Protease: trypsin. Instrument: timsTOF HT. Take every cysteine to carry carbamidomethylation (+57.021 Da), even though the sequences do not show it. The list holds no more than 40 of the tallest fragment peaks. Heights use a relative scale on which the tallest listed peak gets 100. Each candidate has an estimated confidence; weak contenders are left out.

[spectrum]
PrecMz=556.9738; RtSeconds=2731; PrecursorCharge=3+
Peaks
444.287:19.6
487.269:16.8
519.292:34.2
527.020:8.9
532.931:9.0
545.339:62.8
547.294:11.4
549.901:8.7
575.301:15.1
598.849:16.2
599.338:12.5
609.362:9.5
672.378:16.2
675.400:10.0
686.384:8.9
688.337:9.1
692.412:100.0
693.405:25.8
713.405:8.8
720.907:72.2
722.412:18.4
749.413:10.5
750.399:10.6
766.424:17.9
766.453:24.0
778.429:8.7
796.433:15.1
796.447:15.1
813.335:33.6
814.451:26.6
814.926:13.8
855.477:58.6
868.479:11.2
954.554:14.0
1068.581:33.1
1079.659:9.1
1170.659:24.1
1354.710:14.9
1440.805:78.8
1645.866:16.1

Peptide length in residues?
Peptide length = 14 residues.

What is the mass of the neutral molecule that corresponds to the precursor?
Subtract 1.00728 from the m/z and multiply the result by 3: 1667.900 Da.

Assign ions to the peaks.
y4 = 444.287 | y5 +T = 545.339 | y6 +F = 692.412 | y7 +Y = 855.477 | y8 +V = 954.554 | y9 +N = 1068.581 | y10²⁺ +K = 598.849 | y11²⁺ +F = 672.378 | y12 +P = 1440.805 | y12²⁺ = 720.907 | b7 = 814.451 | b7-H2O = 796.433 | int. PFKN = 487.269

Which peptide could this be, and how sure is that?
EVPFKNVYFTGIVR
Reliability: high, 99%
Could also be: -

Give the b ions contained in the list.
b7.

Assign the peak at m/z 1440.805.
What appears at m/z 1440.805 is y12, namely the last 12 residues (PFKNVYFTGIVR), charge 1+.

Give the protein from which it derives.
Valine--tRNA ligase (valS, A0A3M7L923), residues 515 to 528.

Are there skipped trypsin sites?
1 missed: after K5.